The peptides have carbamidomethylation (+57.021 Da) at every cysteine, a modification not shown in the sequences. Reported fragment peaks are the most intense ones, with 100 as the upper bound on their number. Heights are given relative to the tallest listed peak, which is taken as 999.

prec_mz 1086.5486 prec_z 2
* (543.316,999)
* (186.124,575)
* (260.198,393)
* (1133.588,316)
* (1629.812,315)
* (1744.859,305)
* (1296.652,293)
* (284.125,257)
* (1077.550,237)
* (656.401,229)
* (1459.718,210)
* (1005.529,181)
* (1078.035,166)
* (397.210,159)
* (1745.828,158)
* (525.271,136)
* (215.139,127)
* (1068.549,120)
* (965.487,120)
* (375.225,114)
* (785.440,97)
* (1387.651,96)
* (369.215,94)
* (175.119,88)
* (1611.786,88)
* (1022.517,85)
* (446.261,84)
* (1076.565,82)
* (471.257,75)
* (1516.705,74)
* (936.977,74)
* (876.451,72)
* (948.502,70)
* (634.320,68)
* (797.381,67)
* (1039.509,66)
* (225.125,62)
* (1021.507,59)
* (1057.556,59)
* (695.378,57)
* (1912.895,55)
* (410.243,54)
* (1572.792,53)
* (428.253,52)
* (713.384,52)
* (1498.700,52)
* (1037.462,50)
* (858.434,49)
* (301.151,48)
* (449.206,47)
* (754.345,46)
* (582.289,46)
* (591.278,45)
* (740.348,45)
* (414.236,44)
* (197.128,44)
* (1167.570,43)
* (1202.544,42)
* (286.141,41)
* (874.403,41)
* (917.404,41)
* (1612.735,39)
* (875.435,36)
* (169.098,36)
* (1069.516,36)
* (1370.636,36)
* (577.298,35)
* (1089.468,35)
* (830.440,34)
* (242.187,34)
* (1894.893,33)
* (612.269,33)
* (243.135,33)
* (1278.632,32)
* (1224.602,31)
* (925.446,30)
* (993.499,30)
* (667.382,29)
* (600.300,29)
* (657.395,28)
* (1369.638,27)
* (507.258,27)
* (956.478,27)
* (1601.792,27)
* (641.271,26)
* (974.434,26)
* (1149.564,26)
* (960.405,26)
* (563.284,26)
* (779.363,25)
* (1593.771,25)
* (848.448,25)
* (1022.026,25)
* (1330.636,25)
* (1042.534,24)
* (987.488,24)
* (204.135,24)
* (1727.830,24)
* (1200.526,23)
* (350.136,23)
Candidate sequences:
1. ELGKN[Deamidated]GLYYGAGYELPADLK, probability 99%
Modifications: deamidation on N5; Formula: C100H150N22O32; Precursor error: +1.8 ppm; Bonds covered: 18 of 19; Source protein: 30K protein 14 (119628327, H9B447); Location: 170-189; Organism: Bombyx mori
Labelled peaks:
- 260.20: y2
- 375.23: y3
- 446.26: y4
- 543.32: y5
- 656.40: y6
- 785.44: y7
- 948.50: y8
- 1005.53: y9
- 1076.57: y10
- 1133.59: y11
- 1296.65: y12
- 1459.72: y13
- 1572.79: y14
- 1629.81: y15
- 1744.86: y16
- 936.98: y17^2+
- 965.49: y18^2+
- 1022.03: y19^2+
- 243.14: b2
- 428.25: b4
- 600.30: b6
- 713.38: b7
- 876.45: b8
- 1039.51: b9
- 1167.57: b11
- 1224.60: b12
- 1387.65: b13
- 1516.71: b14
- 1912.90: b18
- 242.19: y2-18
- 1278.63: y12-18
- 1727.83: y16-17
- 956.48: y18-18^2+
- 225.13: b2-18
- 410.24: b4-18
- 525.27: b5-18
- 582.29: b6-18
- 695.38: b7-18
- 858.43: b8-18
- 1021.51: b9-18
- 1149.56: b11-18
- 1369.64: b13-18
- 1370.64: b13-17
- 1498.70: b14-18
- 1611.79: b15-18
- 1894.89: b18-18
- 215.14: a2
- 848.45: a8
- 1077.55: precursor-18^2+
- 1078.04: precursor-17^2+
- 169.10: int(PA)
- 186.12: int(GK)
- 284.13: int(PAD)
- 286.14: int(N[Deamidated]GL)
- 301.15: int(GKN[Deamidated])
- 350.14: int(GYE)
- 397.21: int(LPAD)
- 414.24: int(LGKN[Deamidated])
- 449.21: int(N[Deamidated]GLY)

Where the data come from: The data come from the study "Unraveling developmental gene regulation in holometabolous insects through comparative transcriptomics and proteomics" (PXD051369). Sample species: Bombyx mori. The proteins had been digested by trypsin. Which instrument and fragmentation? Orbitrap Exploris 480 and HCD.